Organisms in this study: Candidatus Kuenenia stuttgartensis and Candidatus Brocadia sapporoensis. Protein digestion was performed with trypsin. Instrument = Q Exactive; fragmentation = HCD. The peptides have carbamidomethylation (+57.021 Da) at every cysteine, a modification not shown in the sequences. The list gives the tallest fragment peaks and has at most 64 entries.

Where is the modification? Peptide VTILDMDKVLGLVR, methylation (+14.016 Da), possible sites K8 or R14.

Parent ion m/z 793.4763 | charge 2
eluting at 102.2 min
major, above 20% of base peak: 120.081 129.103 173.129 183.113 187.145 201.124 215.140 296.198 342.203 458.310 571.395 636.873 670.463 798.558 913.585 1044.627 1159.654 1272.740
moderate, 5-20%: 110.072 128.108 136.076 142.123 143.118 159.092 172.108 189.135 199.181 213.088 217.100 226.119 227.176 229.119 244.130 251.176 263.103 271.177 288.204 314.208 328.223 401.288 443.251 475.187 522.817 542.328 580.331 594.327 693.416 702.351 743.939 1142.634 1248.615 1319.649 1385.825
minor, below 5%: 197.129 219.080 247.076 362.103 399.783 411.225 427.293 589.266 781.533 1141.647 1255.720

VTILDMDKVLGLVR[Methyl], modified at R14. ion(s): y4 at 458.310, y5 at 571.395 and y6 at 670.463 | fits: R14 | does not fit: K8.

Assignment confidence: 0.90
Identified fragments: y1 189.135, y2 288.204, y3 401.288, y4 458.310, y5 571.395, y6 670.463, y7 798.558, y7^2 399.783, y8 913.585, y9 1044.627, y9^2 522.817, y10 1159.654, y10^2 580.331, y11 1272.740, y11^2 636.873, y12 1385.825, y12^2 693.416, y13^2 743.939, b2 201.124, b3 314.208, b4 427.293, y1-NH3 172.108, y2-NH3 271.177, y7-NH3 781.533, y10-H2O 1141.647, y10-NH3 1142.634, y11-NH3 1255.720, b2-H2O 183.113, b3-H2O 296.198, a2 173.129, internal TI-CO 187.145, internal TI-H2O 197.129, internal IL-CO 199.181, internal TI 215.140, internal DM-CO 219.080, internal IL 227.176, internal LD 229.119, internal DK 244.130, internal DM 247.076, internal TIL 328.223, internal ILD 342.203, internal DMD 362.103, internal TILD 443.251, internal LDMD 475.187